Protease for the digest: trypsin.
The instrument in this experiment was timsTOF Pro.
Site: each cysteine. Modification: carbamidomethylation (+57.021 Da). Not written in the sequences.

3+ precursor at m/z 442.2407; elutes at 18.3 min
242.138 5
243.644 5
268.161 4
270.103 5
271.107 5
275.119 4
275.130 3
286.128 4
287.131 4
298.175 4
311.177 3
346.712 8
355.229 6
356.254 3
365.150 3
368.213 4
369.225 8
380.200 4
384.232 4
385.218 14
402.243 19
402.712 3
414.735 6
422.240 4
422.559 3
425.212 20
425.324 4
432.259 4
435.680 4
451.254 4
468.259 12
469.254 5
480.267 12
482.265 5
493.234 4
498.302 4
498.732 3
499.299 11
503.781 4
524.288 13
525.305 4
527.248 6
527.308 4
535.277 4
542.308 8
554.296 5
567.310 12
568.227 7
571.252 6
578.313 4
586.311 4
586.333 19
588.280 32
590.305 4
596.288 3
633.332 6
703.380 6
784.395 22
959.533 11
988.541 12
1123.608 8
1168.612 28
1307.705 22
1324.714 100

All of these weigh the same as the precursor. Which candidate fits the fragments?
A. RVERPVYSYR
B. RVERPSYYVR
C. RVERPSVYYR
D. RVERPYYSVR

(A)
The number of matched b and y ions is 7 for A, 4 for B, 4 for C and 5 for D.

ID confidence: 99%
Annotated peaks: 286.128 (y4-NH3^2), 311.177 (b5-NH3^2), 369.225 (b6^2), 385.218 (b3), 425.212 (y3), 524.288 (b4-NH3), 535.277 (y8^2), 571.252 (y4-NH3), 588.280 (y4), 784.395 (y6), 1168.612 (y9), 1324.714 (precursor)